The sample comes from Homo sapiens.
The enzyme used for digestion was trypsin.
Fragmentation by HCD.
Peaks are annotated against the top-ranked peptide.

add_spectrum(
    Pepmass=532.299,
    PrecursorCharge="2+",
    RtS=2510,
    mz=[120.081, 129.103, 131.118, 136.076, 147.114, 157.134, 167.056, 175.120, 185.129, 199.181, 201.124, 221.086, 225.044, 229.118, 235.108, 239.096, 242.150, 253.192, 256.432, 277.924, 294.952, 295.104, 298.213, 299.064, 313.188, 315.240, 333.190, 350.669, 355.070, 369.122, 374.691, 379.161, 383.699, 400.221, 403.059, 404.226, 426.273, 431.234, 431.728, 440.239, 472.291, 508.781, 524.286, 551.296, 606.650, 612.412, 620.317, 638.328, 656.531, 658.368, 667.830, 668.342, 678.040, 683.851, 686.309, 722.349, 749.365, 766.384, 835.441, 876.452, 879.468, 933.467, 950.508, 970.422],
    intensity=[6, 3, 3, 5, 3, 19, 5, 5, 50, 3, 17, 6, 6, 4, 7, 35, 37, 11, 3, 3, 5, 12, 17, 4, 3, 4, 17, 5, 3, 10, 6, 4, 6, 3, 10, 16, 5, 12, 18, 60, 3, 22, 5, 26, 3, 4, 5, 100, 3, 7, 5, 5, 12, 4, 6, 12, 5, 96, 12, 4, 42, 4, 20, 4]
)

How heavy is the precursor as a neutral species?
1062.583 Da, obtained as 2 × (m/z − 1.00728).

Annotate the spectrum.
- 175.120: y1
- 333.190: y3
- 404.226: y4
- 551.296: y5
- 638.328: y6
- 766.384: y7
- 383.699: y7++
- 879.468: y8
- 440.239: y8++
- 950.508: y9
- 185.129: b2
- 298.213: b3
- 426.273: b4
- 620.317: y6-H2O
- 749.365: y7-NH3
- 374.691: y7-H2O++
- 431.234: y8-H2O++
- 431.728: y8-NH3++
- 157.134: a2
- 235.108: internal-SF
- 242.150: internal-IQ
- 313.188: internal-AIQ
- 400.221: internal-AIQS
- 120.081: immonium F

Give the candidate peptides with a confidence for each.
LAIQSFASAR (99%)

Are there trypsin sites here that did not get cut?
It has none.

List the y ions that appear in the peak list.
y1, y3, y4, y5, y6, y7, y8 and y9.

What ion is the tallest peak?
That peak, m/z 638.328, is y6: the last 6 residues (SFASAR), charge 1+.

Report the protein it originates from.
Zinc finger protein Rlf (RLF, Q13129), residues 103 to 112.